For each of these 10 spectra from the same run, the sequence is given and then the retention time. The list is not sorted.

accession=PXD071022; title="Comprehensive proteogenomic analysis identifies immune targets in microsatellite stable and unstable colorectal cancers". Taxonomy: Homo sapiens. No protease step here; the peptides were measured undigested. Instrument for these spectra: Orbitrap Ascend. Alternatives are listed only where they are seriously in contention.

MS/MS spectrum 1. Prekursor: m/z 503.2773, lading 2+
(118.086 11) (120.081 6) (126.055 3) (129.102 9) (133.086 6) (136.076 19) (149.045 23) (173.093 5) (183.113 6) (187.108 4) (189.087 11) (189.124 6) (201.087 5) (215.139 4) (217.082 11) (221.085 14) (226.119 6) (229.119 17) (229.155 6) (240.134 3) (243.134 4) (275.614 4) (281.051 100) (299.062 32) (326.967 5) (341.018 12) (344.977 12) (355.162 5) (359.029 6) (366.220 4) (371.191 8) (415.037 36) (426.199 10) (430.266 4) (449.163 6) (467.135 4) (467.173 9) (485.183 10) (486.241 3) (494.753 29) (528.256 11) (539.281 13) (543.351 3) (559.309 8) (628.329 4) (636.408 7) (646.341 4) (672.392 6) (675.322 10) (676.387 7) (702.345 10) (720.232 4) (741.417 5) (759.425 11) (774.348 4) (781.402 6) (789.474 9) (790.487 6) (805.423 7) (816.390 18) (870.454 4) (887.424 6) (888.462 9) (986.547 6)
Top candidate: SEIKTSIEV
ID confidence: 0.99
Alternatives: none
Peak labels: y1 = 118.086; y6 = 676.387; y7 = 789.474; b2 = 217.082; b5 = 559.309; b6 = 646.341; b7 = 759.425; b8 = 888.462; y2-H2O = 229.119; b6-H2O = 628.329; b7-H2O = 741.417; b8-H2O = 870.454; a2 = 189.087
Recorded at 56.1 min

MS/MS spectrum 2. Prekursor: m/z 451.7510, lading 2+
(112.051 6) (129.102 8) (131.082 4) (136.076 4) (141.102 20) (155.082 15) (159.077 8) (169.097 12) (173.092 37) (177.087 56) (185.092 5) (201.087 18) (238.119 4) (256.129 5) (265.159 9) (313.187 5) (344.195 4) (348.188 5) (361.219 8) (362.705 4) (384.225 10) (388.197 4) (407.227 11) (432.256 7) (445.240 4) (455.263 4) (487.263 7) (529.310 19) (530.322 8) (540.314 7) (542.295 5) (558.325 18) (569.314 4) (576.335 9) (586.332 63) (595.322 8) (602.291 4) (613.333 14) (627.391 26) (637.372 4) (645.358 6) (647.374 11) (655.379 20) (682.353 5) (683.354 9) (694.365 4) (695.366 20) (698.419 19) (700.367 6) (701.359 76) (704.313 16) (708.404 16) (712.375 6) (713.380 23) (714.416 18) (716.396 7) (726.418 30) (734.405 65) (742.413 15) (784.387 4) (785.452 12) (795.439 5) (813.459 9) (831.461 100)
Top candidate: APSAKGTISA
ID confidence: 0.99
Alternatives: none
Peak labels: y2 = 177.087; y6 = 576.335; y7 = 647.374; y8 = 734.405; y9 = 831.461; b2 = 169.097; b3 = 256.129; b5 = 455.263; b7 = 613.333; b8 = 726.418; b9(2+) = 407.227; y2-H2O = 159.077; y6-H2O = 558.325; y8-H2O = 716.396; b3-H2O = 238.119; b7-H2O = 595.322; b8-H2O = 708.404; b9-H2O = 795.439; a2 = 141.102; a8 = 698.419; int PS = 185.092; int SAKG = 344.195; int PSAK = 384.225; int PSAKGT = 542.295
Further peaks fit a co-eluting peptide: AEDGPASRV (2+, m/z 451.22): b2 = 201.087; y3 = 361.219; y4 = 432.256; y5 = 529.310; y6 = 586.332; y7 = 701.359
Recorded at 24.0 min

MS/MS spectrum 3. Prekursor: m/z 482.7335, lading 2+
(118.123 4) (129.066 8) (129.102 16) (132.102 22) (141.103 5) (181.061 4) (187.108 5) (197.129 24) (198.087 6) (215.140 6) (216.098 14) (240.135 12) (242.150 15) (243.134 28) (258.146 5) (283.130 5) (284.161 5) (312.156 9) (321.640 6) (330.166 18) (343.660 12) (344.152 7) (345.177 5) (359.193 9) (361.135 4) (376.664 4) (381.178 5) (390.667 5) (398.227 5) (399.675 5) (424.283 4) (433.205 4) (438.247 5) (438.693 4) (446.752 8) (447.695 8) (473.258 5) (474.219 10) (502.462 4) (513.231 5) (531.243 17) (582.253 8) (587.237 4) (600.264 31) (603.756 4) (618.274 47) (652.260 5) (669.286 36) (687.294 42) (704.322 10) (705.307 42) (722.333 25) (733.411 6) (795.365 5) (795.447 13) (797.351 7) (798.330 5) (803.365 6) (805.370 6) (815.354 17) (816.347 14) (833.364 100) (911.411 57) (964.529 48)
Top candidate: KETDGSSQI
ID confidence: 0.99
Alternatives: none
Peak labels: y1 = 132.102; b2 = 258.146; b3 = 359.193; b4 = 474.219; b5 = 531.243; b6 = 618.274; b7 = 705.307; b8 = 833.364; y2-H2O = 242.150; y2-NH3 = 243.134; y3-NH3 = 330.166; b2-H2O = 240.135; b5-H2O = 513.231; b6-H2O = 600.264; b7-H2O = 687.294; b7-H2O(2+) = 344.152; b8-H2O = 815.354; a8 = 805.370; int SQ-H2O = 198.087; int SQ = 216.098; int TDGS = 361.135
Recorded at 16.9 min

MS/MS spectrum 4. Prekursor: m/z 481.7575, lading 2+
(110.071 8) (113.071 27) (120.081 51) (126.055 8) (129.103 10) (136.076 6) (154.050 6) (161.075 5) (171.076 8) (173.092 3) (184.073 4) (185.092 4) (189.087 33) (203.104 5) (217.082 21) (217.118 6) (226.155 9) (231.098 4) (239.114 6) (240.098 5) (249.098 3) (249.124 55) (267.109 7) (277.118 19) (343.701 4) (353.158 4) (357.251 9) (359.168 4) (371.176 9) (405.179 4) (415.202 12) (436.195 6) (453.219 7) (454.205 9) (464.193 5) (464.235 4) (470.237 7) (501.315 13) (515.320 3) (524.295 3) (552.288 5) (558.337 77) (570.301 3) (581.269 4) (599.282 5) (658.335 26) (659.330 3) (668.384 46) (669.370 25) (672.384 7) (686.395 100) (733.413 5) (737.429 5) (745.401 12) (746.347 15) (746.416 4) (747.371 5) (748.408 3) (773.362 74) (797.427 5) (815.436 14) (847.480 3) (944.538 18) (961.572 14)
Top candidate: FEQGGARVV
ID confidence: 0.99
Alternatives: none
Peak labels: y5 = 501.315; y6 = 558.337; y7 = 686.395; y7(2+) = 343.701; y8 = 815.436; b2 = 277.118; b3 = 405.179; y7-NH3 = 669.370; y8-H2O = 797.427; a2 = 249.124; immonium F = 120.081
Recorded at 36.4 min

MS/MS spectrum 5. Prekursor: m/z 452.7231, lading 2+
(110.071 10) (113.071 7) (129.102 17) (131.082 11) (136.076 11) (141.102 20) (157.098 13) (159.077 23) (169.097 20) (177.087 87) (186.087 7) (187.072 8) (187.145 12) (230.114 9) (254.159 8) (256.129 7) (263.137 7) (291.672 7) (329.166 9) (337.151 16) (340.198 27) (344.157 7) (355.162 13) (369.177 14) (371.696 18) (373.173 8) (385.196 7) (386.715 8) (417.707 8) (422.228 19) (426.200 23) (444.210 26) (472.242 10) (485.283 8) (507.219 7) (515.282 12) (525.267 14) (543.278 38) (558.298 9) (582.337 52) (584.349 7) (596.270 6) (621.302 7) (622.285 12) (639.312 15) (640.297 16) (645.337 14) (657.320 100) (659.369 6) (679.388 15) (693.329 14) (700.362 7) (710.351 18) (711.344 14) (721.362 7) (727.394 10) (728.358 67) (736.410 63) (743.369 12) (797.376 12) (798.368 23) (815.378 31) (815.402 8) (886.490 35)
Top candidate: APSSTVNASA
ID confidence: 0.95
Alternatives: none
Peak labels: y2 = 177.087; b2 = 169.097; b3 = 256.129; b5 = 444.210; b6 = 543.278; b7 = 657.320; b8 = 728.358; y2-H2O = 159.077; y3-H2O = 230.114; y4-H2O = 344.157; b5-H2O = 426.200; b6-H2O = 525.267; b7-H2O = 639.312; b7-NH3 = 640.297; b8-H2O = 710.351; b9-H2O = 797.376; b9-NH3 = 798.368; a2 = 141.102; a6 = 515.282; a8 = 700.362; int NA = 186.087; int PSST = 373.173; int PSSTV = 472.242
Recorded at 20.0 min

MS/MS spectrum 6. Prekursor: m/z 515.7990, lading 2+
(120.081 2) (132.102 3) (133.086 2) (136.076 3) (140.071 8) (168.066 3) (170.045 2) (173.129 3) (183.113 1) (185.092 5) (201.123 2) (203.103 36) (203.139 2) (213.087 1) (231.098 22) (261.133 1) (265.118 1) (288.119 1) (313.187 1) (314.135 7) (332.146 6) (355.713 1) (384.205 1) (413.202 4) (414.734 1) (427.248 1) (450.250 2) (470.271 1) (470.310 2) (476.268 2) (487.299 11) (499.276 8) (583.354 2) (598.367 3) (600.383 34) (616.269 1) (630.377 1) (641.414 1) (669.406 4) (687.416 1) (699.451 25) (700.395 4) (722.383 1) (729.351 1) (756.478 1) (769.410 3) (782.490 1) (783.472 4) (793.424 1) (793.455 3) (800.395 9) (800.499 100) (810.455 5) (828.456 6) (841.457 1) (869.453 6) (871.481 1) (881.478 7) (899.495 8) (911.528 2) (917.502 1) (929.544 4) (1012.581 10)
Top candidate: TETVLRQAI
ID confidence: 0.99
Alternatives: none
Peak labels: y1 = 132.102; y2 = 203.139; y4 = 487.299; y5 = 600.383; y6 = 699.451; y7 = 800.499; y8 = 929.544; b2 = 231.098; b3 = 332.146; b6 = 700.395; b7 = 828.456; b7(2+) = 414.734; b8 = 899.495; b8(2+) = 450.250; y3-H2O = 313.187; y4-NH3 = 470.271; y5-NH3 = 583.354; y7-H2O = 782.490; y7-NH3 = 783.472; y8-H2O = 911.528; b2-H2O = 213.087; b3-H2O = 314.135; b4-H2O = 413.202; b7-H2O = 810.455; b8-H2O = 881.478; a2 = 203.103; int TV-CO = 173.129; int TV-H2O = 183.113; int TV = 201.123; int TVLR = 470.310
Recorded at 55.9 min

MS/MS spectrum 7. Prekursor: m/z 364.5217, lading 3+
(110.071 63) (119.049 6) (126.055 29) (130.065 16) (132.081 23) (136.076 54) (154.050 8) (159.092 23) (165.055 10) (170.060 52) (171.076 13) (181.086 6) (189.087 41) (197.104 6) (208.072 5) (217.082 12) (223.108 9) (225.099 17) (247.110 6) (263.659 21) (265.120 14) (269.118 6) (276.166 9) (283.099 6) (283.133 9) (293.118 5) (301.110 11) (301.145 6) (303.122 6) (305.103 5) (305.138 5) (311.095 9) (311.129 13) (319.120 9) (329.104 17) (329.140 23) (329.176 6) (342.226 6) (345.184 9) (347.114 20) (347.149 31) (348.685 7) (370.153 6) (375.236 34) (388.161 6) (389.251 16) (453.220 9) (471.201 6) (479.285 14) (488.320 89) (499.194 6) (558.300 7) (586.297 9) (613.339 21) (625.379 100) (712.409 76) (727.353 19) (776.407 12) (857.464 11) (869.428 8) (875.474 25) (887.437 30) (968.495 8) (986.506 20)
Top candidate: SEYSHLTRV
ID confidence: 0.98
Alternatives: none
Peak labels: y3 = 375.236; y4 = 488.320; y5 = 625.379; y6 = 712.409; y7 = 875.474; b2 = 217.082; y7-H2O = 857.464; y8-H2O = 986.506; a2 = 189.087; int SH-CO = 197.104; int SH = 225.099; int YSH-H2O = 370.153; int YSH = 388.161; immonium H = 110.071; immonium Y = 136.076
Recorded at 39.5 min

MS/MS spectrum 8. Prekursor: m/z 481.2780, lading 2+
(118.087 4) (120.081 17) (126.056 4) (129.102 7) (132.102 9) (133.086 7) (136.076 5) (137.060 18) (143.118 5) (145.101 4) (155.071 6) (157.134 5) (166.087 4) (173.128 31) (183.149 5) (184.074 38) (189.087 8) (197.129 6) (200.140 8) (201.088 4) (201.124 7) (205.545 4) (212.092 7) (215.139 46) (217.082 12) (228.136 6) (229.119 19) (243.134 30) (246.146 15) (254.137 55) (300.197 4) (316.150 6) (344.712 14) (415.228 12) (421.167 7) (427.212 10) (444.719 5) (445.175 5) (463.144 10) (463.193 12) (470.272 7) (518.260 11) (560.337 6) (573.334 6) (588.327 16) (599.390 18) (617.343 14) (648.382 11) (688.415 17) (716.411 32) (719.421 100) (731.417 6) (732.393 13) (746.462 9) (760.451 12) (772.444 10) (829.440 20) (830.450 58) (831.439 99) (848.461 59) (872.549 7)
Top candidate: LEARFVNI
ID confidence: 0.99
Alternatives: none
Peak labels: y1 = 132.102; y2 = 246.146; y5 = 648.382; y6 = 719.421; y7 = 848.461; b2 = 243.134; b4 = 470.272; b5 = 617.343; b6 = 716.411; b7 = 830.450; y2-H2O = 228.136; y2-NH3 = 229.119; y7-NH3 = 831.439; a2 = 215.139; a6 = 688.415; int EA = 201.088; immonium F = 120.081
Recorded at 77.1 min

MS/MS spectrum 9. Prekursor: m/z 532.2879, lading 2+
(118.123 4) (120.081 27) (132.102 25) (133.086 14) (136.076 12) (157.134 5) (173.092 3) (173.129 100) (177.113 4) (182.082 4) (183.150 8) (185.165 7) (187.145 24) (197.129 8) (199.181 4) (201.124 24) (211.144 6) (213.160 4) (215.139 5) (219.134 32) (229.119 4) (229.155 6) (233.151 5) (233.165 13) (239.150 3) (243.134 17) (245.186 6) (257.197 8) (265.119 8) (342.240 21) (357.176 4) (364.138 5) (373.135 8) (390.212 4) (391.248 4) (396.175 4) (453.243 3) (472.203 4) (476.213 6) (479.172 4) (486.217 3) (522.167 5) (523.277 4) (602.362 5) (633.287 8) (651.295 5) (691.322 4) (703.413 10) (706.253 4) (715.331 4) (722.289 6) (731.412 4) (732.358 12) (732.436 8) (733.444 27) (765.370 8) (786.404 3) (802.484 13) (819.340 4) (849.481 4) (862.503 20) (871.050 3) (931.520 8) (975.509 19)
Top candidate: IENEVFLSL
ID confidence: 0.98
Alternatives: none
Peak labels: y1 = 132.102; y2 = 219.134; b2 = 243.134; b3 = 357.176; b4 = 486.217; b6 = 732.358; y2-H2O = 201.124; b6-NH3 = 715.331; a2 = 215.139; prec-H2O(2+) = 523.277; int ENE = 373.135; int ENEV = 472.203; immonium F = 120.081
Recorded at 110.1 min

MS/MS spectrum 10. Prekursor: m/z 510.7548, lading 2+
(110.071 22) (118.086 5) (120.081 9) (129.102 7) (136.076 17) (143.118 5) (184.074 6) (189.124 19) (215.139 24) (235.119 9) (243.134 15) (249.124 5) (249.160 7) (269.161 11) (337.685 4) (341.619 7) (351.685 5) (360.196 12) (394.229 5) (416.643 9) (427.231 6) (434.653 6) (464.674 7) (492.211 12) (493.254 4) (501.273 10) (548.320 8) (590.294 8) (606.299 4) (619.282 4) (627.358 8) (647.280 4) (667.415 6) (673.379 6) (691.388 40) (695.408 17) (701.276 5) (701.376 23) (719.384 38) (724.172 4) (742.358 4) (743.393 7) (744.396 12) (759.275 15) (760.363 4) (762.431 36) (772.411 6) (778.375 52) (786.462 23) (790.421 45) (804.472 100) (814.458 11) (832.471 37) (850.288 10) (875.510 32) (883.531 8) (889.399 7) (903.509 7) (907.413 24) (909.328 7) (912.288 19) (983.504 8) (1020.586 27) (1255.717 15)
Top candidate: IESTYGTHI
ID confidence: 0.99
Alternatives: none
Peak labels: y2 = 269.161; y4 = 427.231; y5 = 590.294; y7 = 778.375; y8 = 907.413; b2 = 243.134; b8 = 889.399; y7-H2O = 760.363; a2 = 215.139; immonium H = 110.071; immonium Y = 136.076
Recorded at 45.6 min